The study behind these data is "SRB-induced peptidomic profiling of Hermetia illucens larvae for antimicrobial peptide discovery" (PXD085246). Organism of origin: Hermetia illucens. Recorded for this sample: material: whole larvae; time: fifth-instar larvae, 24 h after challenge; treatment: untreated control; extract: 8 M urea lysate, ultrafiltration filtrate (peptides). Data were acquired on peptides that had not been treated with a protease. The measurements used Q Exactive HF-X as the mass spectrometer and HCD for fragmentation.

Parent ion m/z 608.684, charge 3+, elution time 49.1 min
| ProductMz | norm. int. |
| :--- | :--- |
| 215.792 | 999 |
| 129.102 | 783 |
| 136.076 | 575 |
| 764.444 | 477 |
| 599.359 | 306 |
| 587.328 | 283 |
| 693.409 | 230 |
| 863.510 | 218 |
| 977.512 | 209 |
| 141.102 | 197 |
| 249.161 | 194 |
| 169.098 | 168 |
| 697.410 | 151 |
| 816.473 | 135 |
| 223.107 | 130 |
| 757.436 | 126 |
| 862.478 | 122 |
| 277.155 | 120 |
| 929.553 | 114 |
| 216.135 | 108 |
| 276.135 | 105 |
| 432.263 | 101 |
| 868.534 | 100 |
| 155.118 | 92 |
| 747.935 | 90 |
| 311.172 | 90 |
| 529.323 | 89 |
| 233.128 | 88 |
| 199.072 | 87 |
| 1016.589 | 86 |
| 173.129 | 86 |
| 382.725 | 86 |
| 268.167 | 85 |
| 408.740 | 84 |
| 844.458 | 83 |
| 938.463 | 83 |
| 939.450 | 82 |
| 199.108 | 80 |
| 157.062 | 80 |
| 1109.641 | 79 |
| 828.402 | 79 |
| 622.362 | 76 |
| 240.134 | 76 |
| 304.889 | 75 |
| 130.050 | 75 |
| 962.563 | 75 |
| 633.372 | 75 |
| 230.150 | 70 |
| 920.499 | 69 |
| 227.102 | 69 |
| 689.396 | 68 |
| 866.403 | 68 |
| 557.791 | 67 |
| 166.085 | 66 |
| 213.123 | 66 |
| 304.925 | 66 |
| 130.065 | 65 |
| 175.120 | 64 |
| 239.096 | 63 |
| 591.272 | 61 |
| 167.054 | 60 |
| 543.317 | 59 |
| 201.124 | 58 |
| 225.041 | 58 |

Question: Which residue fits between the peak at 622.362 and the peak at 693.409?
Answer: That is a gap of 71.047, so it matches alanine (A) (residue mass 71.037).

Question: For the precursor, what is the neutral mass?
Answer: Applying (m/z − 1.00728) × 3 yields 1823.030 Da.

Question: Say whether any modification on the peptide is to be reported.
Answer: Yes. To report: acetylation on the N-terminus.

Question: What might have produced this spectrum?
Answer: (ac)-SSITKGVFVVAAKRTAF (very high, 99%)

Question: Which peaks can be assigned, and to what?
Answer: 130.050: b1 | 166.085: y1 | 199.072: b2-H2O | 382.725: y7^2 | 432.263: y8^2 | 622.362: y5 | 633.372: y12^2 | 693.409: y6 | 697.410: y13^2 | 747.935: y14^2 | 764.444: y7 | 844.458: b8-H2O | 862.478: b8 | 863.510: y8 | 962.563: y9 | 1109.641: y10

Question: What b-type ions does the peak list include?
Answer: b1 and b8.